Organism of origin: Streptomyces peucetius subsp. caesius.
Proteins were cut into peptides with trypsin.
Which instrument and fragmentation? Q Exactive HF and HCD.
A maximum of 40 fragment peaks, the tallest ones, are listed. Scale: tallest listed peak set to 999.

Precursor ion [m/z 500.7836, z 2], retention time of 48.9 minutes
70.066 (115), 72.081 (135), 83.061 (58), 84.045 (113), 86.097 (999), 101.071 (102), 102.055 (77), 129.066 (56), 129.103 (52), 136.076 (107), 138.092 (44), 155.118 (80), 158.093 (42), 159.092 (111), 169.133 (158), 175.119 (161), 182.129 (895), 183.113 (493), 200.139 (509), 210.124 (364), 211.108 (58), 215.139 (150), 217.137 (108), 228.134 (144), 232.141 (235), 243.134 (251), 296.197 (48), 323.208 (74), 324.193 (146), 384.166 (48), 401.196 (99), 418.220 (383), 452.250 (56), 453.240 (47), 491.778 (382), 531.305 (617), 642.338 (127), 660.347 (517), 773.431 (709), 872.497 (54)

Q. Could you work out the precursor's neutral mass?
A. First m/z − 1.00728, then × 2: 999.553 Da.

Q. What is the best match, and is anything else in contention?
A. QVLELWGR
Conf.: confident, 99%

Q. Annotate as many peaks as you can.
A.
- imm V, 72.08
- imm E-H2O, 84.05
- imm L/I, 86.10
- a1, 101.07
- imm E, 102.06
- y1-NH3, 158.09
- imm W, 159.09
- y1, 175.12
- a2, 200.14
- b2-H2O, 210.12
- b2-NH3, 211.11
- internal LE-CO, 215.14
- b2, 228.13
- y2, 232.14
- internal LE, 243.13
- b3-H2O, 323.21
- b3-NH3, 324.19
- y3-NH3, 401.20
- y3, 418.22
- b4-H2O, 452.25
- precursor-H2O²⁺, 491.78
- y4, 531.31
- y5-H2O, 642.34
- y5, 660.35
- y6, 773.43
- y7, 872.50

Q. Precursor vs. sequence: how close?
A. The error is +2.5 ppm, given a calculated m/z of 500.7824.

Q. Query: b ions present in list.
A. b2.

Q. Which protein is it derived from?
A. Pup--protein ligase (pafA, A0ABY6I4L8), residues 302 to 309.